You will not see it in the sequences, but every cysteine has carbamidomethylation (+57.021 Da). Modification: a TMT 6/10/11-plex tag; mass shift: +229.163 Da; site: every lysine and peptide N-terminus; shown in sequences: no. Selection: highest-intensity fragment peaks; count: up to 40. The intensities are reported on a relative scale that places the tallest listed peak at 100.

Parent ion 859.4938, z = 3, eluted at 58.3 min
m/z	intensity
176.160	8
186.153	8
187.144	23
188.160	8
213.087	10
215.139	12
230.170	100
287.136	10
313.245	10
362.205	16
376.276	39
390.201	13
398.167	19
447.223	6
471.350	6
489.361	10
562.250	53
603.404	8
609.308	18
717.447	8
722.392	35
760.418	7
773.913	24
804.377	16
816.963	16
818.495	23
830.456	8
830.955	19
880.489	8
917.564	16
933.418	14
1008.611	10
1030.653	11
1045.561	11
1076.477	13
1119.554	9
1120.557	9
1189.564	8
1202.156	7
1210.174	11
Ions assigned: 376.276 = y1 | 489.361 = y2 | 603.404 = y3 | 717.447 = y4 | 818.495 = y5 | 917.564 = y6 | 1030.653 = y7 | 390.201 = b1 | 447.223 = b2 | 562.250 = b3 | 804.377 = b5 | 933.418 = b6 | 1076.477 = b7 | 1189.564 = b8 | 773.913 = b9(2+) | 830.456 = b10(2+) | 471.350 = y2-H2O | 362.205 = a1 | 230.170 = whole tag
Call: CGDLEEE[+14.0157]LKIVTNNLK (90%)
Modified residues: methylation on E7
Formula: C104[13C]12H197N24[15N]3O35S
Precursor mass error: +3.7 ppm
Cleavages seen: 14 of 15
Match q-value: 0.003
Protein match: Tropomyosin beta chain (Tpm2, P58774)
Position in protein: 190-205

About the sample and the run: Sample: Mus musculus. The protease here was trypsin. Spectra were recorded on Q Exactive using HCD fragmentation.